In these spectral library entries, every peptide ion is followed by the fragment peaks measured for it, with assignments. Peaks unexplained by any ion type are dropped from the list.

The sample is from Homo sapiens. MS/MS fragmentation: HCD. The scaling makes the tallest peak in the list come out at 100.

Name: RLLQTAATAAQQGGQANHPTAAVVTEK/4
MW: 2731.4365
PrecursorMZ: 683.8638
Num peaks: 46
101.070 30 immonium Q
145.095 8 TA-CO internal
147.111 11 y1
155.081 6 TA-H2O internal
173.091 8 TA internal
200.102 15 AQ internal
244.128 6 TAA internal
257.123 10 QQ internal
276.152 12 y2
297.688 12 b5-H2O²⁺
306.693 7 b5²⁺
333.206 18 b6-H2O²⁺
342.210 20 b6²⁺
377.199 21 y3
377.732 11 b7²⁺
419.249 45 b8-H2O²⁺
428.253 21 b8²⁺
454.765 45 b9-H2O²⁺
463.775 10 b9²⁺
476.274 11 y4
490.292 8 b10-H2O²⁺
499.295 8 b10²⁺
499.796 8 b10²⁺ 13C
511.336 11 b4
612.380 19 b5
619.336 9 y12²⁺
674.852 8 y13-NH3²⁺
675.364 6 b14-H2O²⁺
711.864 14 y14²⁺
731.880 9 y15-NH3²⁺
740.375 100 y15²⁺
754.454 41 b7
795.890 41 y16-NH3²⁺
804.406 68 y16²⁺
837.493 23 b8-H2O
855.500 34 b8
859.453 7 y26³⁺
859.920 32 y17-NH3²⁺
868.431 28 y17²⁺
895.458 7 y18-NH3²⁺
903.950 40 y18²⁺
915.509 36 y9
926.534 40 b9
939.469 20 y19²⁺
997.566 38 b10
1125.635 15 b11
Certainty: very strong, 99%

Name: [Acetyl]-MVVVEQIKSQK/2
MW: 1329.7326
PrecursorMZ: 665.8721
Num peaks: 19
129.102 21 y1-H2O
147.112 11 y1
171.149 6 VV-CO internal
174.058 6 b1
199.144 10 VV internal
273.126 100 b2
357.177 8 VEQ internal
362.204 30 y3
372.195 72 b3
471.266 8 b4
480.280 12 y8²⁺
490.301 12 y4
529.816 27 y9²⁺
579.350 7 y10²⁺
603.384 8 y5
841.463 24 b7
860.483 46 y7
959.547 63 y8
1058.621 27 y9
Certainty: very strong, 99%